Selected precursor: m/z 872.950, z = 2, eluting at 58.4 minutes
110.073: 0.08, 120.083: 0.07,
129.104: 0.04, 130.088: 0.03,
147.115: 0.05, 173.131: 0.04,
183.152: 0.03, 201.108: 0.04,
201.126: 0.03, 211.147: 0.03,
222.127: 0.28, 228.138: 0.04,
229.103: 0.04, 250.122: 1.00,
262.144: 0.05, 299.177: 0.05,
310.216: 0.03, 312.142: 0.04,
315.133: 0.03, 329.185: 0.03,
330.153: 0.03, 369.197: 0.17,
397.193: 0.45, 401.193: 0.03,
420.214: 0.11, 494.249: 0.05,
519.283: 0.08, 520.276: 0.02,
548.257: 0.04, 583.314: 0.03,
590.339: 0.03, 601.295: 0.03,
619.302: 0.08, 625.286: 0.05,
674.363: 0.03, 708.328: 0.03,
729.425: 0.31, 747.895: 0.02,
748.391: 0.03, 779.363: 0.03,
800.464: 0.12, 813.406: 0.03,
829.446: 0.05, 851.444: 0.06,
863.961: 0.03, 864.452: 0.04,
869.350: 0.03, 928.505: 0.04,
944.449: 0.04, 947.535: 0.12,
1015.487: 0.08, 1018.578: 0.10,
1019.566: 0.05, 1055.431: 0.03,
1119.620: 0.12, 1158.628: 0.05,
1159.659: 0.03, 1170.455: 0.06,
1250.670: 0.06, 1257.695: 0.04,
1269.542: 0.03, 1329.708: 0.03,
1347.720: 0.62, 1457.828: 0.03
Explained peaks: 147.115: y1 +K | 262.144: y2 +D | 420.214: y4 +SA | 519.283: y5 +V | 729.425: y7 +PI | 800.464: y8 +A | 947.535: y9 +F | 1018.578: y10 +A | 1119.620: y11 +T | 1250.670: y12 +M | 1347.720: y13 +P | 674.363: y13++ | 747.895: y14++ +F | 129.104: y1-H2O | 130.088: y1-NH3 | 1329.708: y13-H2O | 863.961: parent-H2O++ | 864.452: parent-NH3++ | 310.216: internal PIV | 312.142: internal PMT-H2O | 330.153: internal PMT | 401.193: internal PMTA | 583.314: internal PIVSAD | 619.302: internal PMTAFA | 110.073: imm H | 120.083: imm F | 748.391: y14++ M+1
Candidate: IHFPMTAFAPIVSADK 90%
Mods: none
Elemental formula: C82H125N19O21S
Monoisotopic mass: 1743.9018 Da
Bond coverage: 12 of 15
Observed mass: 1743.885 Da

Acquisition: Species sampled: Homo sapiens. Enzyme: trypsin. Fragmentation was carried out by HCD.